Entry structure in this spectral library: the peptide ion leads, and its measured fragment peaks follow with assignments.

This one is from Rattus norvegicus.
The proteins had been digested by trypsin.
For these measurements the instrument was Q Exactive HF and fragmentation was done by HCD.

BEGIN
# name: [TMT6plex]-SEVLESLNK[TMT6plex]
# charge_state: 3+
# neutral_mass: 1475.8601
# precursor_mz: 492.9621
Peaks
	(102.056,10) "immonium E"
	(110.072,100)
	(120.081,14)
	(136.076,5)
	(156.077,4)
	(173.129,4)
	(175.119,15)
	(199.072,4)
	(201.124,11)
	(230.171,33) "whole tag"
	(245.077,8)
	(248.181,77)
	(257.172,13)
	(284.177,8)
	(292.690,4)
	(298.671,9)
	(301.209,4)
	(311.700,4)
	(312.668,24)
	(325.695,10)
	(334.700,9)
	(362.206,5)
	(368.242,6)
	(372.246,4)
	(376.276,44) "y1"
	(426.726,6)
	(430.289,6)
	(443.283,7)
	(446.245,5) "b2"
	(459.241,11)
	(466.300,5)
	(475.239,5)
	(484.237,15)
	(485.330,4)
	(487.272,52)
	(490.320,23) "y2"
	(491.317,5)
	(513.337,12)
	(518.307,4)
	(542.351,12)
	(545.314,18) "b3"
	(548.325,11)
	(567.345,5)
	(568.834,4)
	(582.329,4)
	(582.827,7)
	(584.376,8)
	(591.614,6)
	(591.862,5)
	(606.318,5)
	(624.331,17)
	(625.343,4)
	(627.400,4)
	(658.400,11) "b4"
	(690.438,5) "y4"
	(695.388,11)
	(702.355,4)
	(737.112,4)
	(738.470,4)
	(765.957,6)
	(787.447,7) "b5"
	(826.540,4)
	(856.463,5) "b6-H2O"
	(874.476,4) "b6"
END
Confidence: 99%

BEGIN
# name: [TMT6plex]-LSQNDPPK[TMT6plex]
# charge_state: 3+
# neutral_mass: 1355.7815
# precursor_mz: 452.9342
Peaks
	(101.071,4) "immonium Q"
	(102.055,3)
	(110.072,13)
	(116.071,3)
	(120.081,5)
	(136.075,4)
	(158.093,4)
	(173.150,2)
	(175.120,6)
	(185.092,4)
	(196.060,4)
	(203.104,2)
	(213.051,2)
	(216.098,2) "internal-SQ"
	(218.460,8)
	(226.083,4)
	(230.078,4) "internal-ND"
	(230.171,43) "whole tag"
	(237.168,12) "y2++"
	(248.182,7)
	(269.124,2)
	(270.672,3)
	(274.188,5)
	(285.695,33) "y3++"
	(297.119,3)
	(301.208,2)
	(305.676,3)
	(315.260,6) "a1"
	(324.083,4)
	(325.690,7)
	(328.192,2)
	(343.255,20) "b1"
	(368.179,6)
	(376.220,2)
	(376.276,52) "y1"
	(377.199,2)
	(393.106,3)
	(394.211,3)
	(411.115,3)
	(412.275,5) "b2-H2O"
	(429.301,3)
	(430.287,20) "b2"
	(433.299,5)
	(442.247,4)
	(447.317,6)
	(472.328,3)
	(473.330,100) "y2"
	(513.337,2)
	(530.352,4) "a3"
	(540.333,4) "b3-H2O"
	(542.842,3)
	(547.337,2)
	(558.347,28) "b3"
	(570.383,31) "y3"
	(644.395,2) "a4"
	(655.362,4) "b4-NH3"
	(672.390,13) "b4"
	(676.395,6)
	(715.433,3)
	(747.433,11)
	(748.436,23)
	(769.397,2)
	(770.388,8) "b5-NH3"
	(787.416,35) "b5"
END
Confidence: 99%

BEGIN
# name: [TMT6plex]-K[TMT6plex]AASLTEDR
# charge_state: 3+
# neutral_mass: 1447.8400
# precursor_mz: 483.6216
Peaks
	(101.071,12)
	(102.055,9) "immonium E"
	(110.072,59)
	(112.087,16) "immonium R-NH3"
	(115.087,7)
	(116.071,5)
	(136.076,27)
	(158.093,15) "y1-NH3"
	(175.119,100) "y1"
	(217.040,20)
	(230.171,54) "whole tag"
	(248.148,9)
	(248.180,52)
	(255.145,6)
	(265.117,10)
	(266.692,14)
	(273.119,6) "y2-NH3"
	(280.220,6)
	(289.666,5)
	(290.145,35) "y2"
	(294.217,6) "b1++"
	(298.672,9)
	(329.239,6)
	(365.251,6) "b3++"
	(367.228,16)
	(376.276,25)
	(408.770,9) "b4++"
	(429.759,18)
	(433.302,11)
	(451.258,6)
	(451.759,6)
	(452.244,10)
	(461.274,8)
	(465.316,13) "b5++"
	(477.267,7)
	(477.618,9) "p-H2O+++"
	(495.292,5)
	(515.322,5)
	(515.838,15) "b6++"
	(518.259,9)
	(522.310,6)
	(566.357,6)
	(571.347,5) "b7-H2O++"
	(578.854,15)
	(580.360,24) "b7++"
	(586.331,7)
	(592.676,6)
	(593.354,8)
	(610.345,6)
	(637.357,7)
	(637.873,41) "b8++"
	(643.374,6)
	(643.876,8)
	(645.356,8)
	(645.864,30)
	(646.367,45)
	(694.396,6)
	(701.387,6)
	(720.358,7) "y6"
	(723.359,7)
	(728.420,8)
	(808.446,11)
	(809.437,10)
	(862.419,7) "y8"
END
Confidence: 99%

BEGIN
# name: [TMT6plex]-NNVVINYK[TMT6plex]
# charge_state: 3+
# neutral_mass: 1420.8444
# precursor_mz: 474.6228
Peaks
	(101.072,3)
	(110.072,14)
	(120.081,5)
	(136.076,18) "immonium Y"
	(158.092,2)
	(175.119,12)
	(175.156,2)
	(176.160,3)
	(185.165,5)
	(217.060,6)
	(217.086,3)
	(228.134,6) "internal-IN"
	(230.171,43) "whole tag"
	(232.141,5)
	(248.181,8)
	(250.119,4)
	(256.655,5)
	(265.169,10)
	(268.691,3)
	(279.166,8)
	(282.689,10)
	(310.170,3)
	(329.239,3)
	(343.255,4)
	(344.213,9) "b1"
	(358.230,2)
	(375.271,3)
	(376.276,66) "y1"
	(408.274,5)
	(430.261,7) "a2"
	(433.300,5)
	(442.268,5)
	(447.314,6)
	(457.256,3)
	(458.257,100) "b2"
	(471.314,3)
	(485.248,4)
	(504.335,2)
	(529.329,24) "a3"
	(539.340,39) "y2"
	(556.326,3)
	(557.326,89) "b3"
	(600.381,3)
	(610.373,3)
	(628.401,6) "a4"
	(631.436,4)
	(631.915,8)
	(632.406,11)
	(633.407,11)
	(633.904,13)
	(636.355,18) "y3-NH3"
	(653.383,56) "y3"
	(656.394,60) "b4"
	(664.352,9)
	(749.440,13) "y4-NH3"
	(766.467,29) "y4"
	(769.484,7) "b5"
	(770.476,3)
	(790.457,2)
	(791.462,3)
	(792.458,3)
	(848.502,2) "y5-NH3"
	(865.532,3) "y5"
	(883.530,4) "b6"
END
Confidence: 99%